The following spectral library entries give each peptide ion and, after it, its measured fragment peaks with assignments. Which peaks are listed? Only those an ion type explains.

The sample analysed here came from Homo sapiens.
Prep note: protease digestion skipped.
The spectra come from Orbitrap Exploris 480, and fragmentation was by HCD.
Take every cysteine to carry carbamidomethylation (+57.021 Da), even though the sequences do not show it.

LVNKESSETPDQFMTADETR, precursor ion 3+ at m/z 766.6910
120.081|32 (F immonium)
175.119|10 (y1)
185.093|8 (internal PD-CO)
185.165|42 (a2)
213.087|32 (internal PD)
213.160|20 (b2)
243.145|12 (internal NK)
244.093|4 (internal DQ)
276.167|25 (y2)
327.204|6 (b3)
341.146|47 (internal PDQ)
405.211|20 (y3)
442.196|6 (internal TPDQ)
455.299|4 (b4)
488.213|10 (internal PDQF)
520.236|21 (y4)
540.740|8 (y9-H2O^2+)
591.274|41 (y5)
647.281|11 (y11-NH3^2+)
655.789|20 (y11^2+)
671.377|8 (b6)
675.296|10 (y6-NH3)
692.321|100 (y6)
805.351|8 (y7-H2O)
823.362|100 (y7)
869.434|5 (b8-H2O)
887.448|14 (b8)
970.437|74 (y8)
988.494|34 (b9)
1081.467|16 (y9-NH3)
1098.488|20 (y9)
1200.570|9 (b11)
1213.517|17 (y10)
1310.574|22 (y11)
1328.639|6 (b12)
Match confidence: 99%